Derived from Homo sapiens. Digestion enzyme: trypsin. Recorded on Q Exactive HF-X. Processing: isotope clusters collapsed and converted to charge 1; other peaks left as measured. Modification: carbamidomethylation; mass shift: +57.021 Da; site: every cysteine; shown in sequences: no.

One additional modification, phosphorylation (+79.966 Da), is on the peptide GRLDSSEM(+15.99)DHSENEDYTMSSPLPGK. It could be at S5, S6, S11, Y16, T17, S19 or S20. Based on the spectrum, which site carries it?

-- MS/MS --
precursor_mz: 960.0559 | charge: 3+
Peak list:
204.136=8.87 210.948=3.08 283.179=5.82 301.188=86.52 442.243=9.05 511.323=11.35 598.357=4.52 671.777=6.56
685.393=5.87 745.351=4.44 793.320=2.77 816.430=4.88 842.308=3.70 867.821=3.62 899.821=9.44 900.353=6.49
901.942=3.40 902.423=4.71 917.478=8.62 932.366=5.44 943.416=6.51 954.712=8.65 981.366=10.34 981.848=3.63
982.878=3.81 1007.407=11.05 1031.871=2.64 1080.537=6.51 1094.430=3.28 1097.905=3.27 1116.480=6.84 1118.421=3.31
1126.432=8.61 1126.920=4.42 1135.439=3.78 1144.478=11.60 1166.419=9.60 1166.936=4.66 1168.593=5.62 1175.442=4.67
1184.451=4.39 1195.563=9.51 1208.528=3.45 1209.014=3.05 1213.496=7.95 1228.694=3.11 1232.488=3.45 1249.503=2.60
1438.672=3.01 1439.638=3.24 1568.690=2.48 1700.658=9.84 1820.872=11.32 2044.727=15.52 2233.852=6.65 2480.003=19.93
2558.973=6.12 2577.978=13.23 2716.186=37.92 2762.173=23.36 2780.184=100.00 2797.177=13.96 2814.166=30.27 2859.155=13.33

The residue carrying it is S11: GRLDSSEM(+15.99)DHS(+79.97)ENEDYTMSSPLPGK. It is S11, and not S6, that fits b7 at 745.351, b9 at 1007.407 and b10 at 1144.478. b15^2 at 899.821, y10 at 1080.537 and y11 at 1195.563 will fit S11 but will not fit Y16. Modification at S11 explains b9 at 1007.407, b10 at 1144.478 and y20^2 at 1175.442; modification at S5 does not.

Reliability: 99%
Interpreted peaks:
- 301.19: y3
- 2480.00: b22-98
- 2044.73: b17-18
- 2577.98: b22
- 1144.48: b10
- 511.32: y5
- 1007.41: b9
- 1700.66: b15-98
- 1195.56: y11
- 899.82: b15^2
- 442.24: b4
- 204.14: y2
- 917.48: y9
- 1213.50: b11-98
- 1116.48: a10
- 671.78: b12-98^2
- 943.42: b9-64
- 1080.54: y10
- 685.39: y7
- 283.18: y3-18
- 932.37: b16-98^2
- 816.43: y8
- 1175.44: y20^2
- 1166.94: y20-17^2
- 598.36: y6
- 745.35: b7
- 982.88: b17-98^2
- 1135.44: b20-98^2
- 842.31: b14^2
- 1438.67: y13
- 793.32: b14-98^2
- 1031.87: b17^2